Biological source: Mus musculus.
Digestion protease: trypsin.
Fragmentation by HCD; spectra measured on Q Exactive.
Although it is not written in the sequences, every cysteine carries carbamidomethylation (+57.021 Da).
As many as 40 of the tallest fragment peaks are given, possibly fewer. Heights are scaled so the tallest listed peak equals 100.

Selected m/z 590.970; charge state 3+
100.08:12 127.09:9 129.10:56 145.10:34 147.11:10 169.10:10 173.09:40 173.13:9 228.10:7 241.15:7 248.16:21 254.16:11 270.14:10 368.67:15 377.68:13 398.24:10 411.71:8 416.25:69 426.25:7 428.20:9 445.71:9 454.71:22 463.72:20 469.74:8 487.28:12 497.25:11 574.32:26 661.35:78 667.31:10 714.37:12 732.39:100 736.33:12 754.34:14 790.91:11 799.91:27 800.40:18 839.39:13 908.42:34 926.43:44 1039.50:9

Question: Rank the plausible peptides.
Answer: ATPRPDSNSLASSAPATK - firm, 99%

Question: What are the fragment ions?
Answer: 147.11 -> y1, 248.16 -> y2, 416.25 -> y4, 487.28 -> y5, 574.32 -> y6, 661.35 -> y7, 732.39 -> y8, 799.91 -> y16++, 173.09 -> b2, 270.14 -> b3, 839.39 -> b8, 926.43 -> b9, 463.72 -> b9++, 1039.50 -> b10, 129.10 -> y1-H2O, 398.24 -> y4-H2O, 714.37 -> y8-H2O, 790.91 -> y16-H2O++, 908.42 -> b9-H2O, 454.71 -> b9-H2O++, 145.10 -> a2, 169.10 -> int. AP, 254.16 -> int. PR, 667.31 -> int. PRPDSN

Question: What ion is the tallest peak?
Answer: mz=732.39; ion=y8; description=the last 8 residues (ASSAPATK), charge 1+

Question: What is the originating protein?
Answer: Treacle protein (Tcof1, O08784), residues 1065 to 1082.

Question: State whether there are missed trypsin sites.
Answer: It has none.